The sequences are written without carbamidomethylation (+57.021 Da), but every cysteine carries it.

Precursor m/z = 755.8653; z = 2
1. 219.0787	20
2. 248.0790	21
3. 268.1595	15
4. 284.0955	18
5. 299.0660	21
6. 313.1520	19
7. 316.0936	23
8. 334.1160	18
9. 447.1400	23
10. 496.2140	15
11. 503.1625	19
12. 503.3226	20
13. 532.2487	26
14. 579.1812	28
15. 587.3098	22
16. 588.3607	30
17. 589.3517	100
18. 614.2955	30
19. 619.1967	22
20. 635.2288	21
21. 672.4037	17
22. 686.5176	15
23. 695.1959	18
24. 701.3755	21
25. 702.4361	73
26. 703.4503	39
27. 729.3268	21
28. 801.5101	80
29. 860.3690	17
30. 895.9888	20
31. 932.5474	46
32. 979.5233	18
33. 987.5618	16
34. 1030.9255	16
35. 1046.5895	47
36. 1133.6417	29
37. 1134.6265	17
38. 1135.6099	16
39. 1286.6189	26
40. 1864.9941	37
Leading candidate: MDMSNMVLSLIQ[Deamidated]K
Match probability: 95%
Modified residues: deamidation on Q12
Theoretical neutral mass: 1509.7241 Da
Mass error: -5.3 ppm
Intensity explained: 40%
Bond coverage: 6 of 12
Stretches of unproven order: M1-M3, S9-K13
Marked peaks:
mz,ion
219.0787,a2
447.1400,b4-H2O
579.1812,b5
589.3517,y5
702.4361,y6
801.5101,y7
932.5474,y8
1046.5895,y9
1133.6417,y10

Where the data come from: Source organism: Mus musculus. The sample: material: sperm from caudal epididymis; time: 8 weeks old; multiplexed genotypes: Tmem232 knockout and wild type. The peptides result from digestion with trypsin. Data were collected on timsTOF Pro. Processing: isotope clusters collapsed and converted to charge 1; other peaks left as measured.